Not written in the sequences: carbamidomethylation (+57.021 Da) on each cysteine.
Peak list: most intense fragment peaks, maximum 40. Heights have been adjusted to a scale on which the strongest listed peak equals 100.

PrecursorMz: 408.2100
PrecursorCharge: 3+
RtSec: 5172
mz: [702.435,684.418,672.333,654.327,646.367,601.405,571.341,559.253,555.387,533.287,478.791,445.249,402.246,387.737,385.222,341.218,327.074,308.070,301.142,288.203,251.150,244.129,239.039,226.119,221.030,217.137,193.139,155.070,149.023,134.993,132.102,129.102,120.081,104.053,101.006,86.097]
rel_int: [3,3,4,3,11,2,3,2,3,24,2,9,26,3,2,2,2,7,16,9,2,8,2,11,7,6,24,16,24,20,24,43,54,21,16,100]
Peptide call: EGFDKLMNLR (prob. 90%)
Mods: none | Chemical formula: C53H87N15O16S | Error: -7.7 ppm | Share of listed intensity explained: 53% | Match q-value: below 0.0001 | Protein: Puromycin-sensitive aminopeptidase (pam-1, Q4TT88) | Protein's organism: Caenorhabditis elegans | Measured neutral mass: 1221.608 Da | Residues whose order the peaks leave open: E1-F3, L9-R10
Ions assigned: y2 (288.203); y3 (402.246); y4 (533.287); y5 (646.367); y6(2+) (387.737); y7(2+) (445.249); y3-17 (385.222); b5-18 (559.253); b6-18 (672.333); internal DK (244.129); immonium L/I (86.097); immonium M (104.053); immonium F (120.081)

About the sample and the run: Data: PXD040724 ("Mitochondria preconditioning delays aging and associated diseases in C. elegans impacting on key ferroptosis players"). Sample from Caenorhabditis elegans. The proteins had been digested by trypsin. The instrument in this experiment was Q Exactive.